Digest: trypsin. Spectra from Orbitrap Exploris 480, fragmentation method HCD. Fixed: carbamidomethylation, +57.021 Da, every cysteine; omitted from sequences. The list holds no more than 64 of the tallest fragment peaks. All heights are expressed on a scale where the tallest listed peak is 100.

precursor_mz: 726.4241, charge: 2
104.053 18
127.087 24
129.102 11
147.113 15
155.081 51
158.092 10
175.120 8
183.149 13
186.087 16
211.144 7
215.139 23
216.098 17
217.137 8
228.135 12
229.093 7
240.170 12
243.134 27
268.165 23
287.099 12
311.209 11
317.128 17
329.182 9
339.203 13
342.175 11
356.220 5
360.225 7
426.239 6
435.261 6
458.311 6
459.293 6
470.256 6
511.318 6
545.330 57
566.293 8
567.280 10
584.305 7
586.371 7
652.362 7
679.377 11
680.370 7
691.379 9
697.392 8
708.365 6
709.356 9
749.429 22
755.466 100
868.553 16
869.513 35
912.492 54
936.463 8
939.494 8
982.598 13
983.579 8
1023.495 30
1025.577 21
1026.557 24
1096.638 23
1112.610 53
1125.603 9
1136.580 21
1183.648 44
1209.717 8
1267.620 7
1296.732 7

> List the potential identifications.
#1 ELLNNLPIPTTVK, high, 99%

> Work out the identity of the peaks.
y1-H2O+ (129.102), y1+ (147.113), a2+ (215.139), b2+ (243.134), int. LNN (342.175), b3+ (356.220), b4+ (470.256), y5+ (545.330), b5-H2O+ (566.293), b5-NH3+ (567.280), b5+ (584.305), b6-H2O+ (679.377), b6-NH3+ (680.370), b6+ (697.392), y7+ (755.466), y8+ (868.553), y9+ (982.598), y10+ (1096.638), y11+ (1209.717)
Probably co-isolated: GPIASIYYQGLLR, 2+, precursor 725.91. Ions: b2+ (155.081), y1+ (175.120), b3+ (268.165), b4+ (339.203), y4+ (458.311), y5+ (586.371), y6+ (749.429), y7+ (912.492), y8+ (1025.577), y9+ (1112.610), y10+ (1183.648), y11+ (1296.732)